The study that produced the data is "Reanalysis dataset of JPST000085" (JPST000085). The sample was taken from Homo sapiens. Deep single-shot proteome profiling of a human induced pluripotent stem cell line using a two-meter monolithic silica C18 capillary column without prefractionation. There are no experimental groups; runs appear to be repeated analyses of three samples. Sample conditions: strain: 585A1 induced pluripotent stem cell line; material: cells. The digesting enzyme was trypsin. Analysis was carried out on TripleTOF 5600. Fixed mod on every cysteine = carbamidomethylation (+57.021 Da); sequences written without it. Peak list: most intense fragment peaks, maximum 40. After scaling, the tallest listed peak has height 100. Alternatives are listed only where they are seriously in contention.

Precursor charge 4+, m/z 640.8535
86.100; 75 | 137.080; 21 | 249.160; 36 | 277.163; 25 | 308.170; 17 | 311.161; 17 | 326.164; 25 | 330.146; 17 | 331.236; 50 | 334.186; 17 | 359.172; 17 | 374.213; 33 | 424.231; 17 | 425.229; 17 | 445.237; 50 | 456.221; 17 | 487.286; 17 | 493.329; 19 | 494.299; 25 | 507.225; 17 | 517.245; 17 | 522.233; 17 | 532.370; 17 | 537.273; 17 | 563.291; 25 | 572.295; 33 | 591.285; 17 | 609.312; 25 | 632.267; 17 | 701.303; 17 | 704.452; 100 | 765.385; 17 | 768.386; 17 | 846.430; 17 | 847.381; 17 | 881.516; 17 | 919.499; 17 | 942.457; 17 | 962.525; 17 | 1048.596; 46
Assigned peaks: 331.236 (y3) | 494.299 (y4) | 445.237 (b4) | 847.381 (b7-17)
Possible identities:
1. TLETYQQLFYLLQTNPLYLAK - 60%